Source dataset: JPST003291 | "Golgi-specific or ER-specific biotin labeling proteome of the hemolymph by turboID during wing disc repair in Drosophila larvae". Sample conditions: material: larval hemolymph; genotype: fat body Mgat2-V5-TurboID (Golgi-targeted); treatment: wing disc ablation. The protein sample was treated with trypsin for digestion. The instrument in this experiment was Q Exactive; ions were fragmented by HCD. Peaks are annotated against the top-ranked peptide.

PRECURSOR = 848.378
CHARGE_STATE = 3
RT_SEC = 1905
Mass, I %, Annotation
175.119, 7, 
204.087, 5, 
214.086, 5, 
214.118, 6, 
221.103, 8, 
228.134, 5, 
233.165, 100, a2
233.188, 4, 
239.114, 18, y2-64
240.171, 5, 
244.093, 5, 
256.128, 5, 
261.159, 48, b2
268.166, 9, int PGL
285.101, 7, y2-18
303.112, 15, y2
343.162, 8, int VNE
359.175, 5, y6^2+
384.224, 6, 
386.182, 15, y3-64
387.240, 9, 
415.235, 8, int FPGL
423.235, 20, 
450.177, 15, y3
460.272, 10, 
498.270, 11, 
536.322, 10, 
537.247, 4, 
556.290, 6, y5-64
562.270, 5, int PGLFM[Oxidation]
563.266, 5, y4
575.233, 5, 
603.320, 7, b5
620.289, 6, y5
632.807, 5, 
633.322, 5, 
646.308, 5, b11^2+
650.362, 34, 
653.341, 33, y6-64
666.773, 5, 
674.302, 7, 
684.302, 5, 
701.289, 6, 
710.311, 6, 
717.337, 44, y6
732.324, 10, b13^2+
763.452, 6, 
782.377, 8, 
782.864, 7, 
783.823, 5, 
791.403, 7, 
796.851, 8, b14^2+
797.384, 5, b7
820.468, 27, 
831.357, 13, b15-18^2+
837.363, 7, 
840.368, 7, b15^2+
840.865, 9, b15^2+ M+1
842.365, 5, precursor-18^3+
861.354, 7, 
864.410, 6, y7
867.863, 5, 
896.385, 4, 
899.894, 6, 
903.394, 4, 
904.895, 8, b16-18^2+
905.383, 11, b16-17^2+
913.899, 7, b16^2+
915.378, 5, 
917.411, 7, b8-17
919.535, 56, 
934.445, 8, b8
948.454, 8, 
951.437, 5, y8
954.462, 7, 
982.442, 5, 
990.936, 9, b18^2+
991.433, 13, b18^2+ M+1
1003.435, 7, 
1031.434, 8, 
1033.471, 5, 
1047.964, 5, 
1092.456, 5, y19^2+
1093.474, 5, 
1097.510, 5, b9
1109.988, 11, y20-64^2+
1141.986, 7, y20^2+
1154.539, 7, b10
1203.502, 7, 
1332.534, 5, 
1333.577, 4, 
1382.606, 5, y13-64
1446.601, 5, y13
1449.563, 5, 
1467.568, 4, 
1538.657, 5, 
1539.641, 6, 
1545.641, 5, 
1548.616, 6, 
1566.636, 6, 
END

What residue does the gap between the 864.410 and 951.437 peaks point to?
The interval measures 87.027 and matches serine (S), residue mass 87.032.

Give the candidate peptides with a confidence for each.
* FIVNEGHHYGHGDESFPGLFM[Oxidation]H [confident]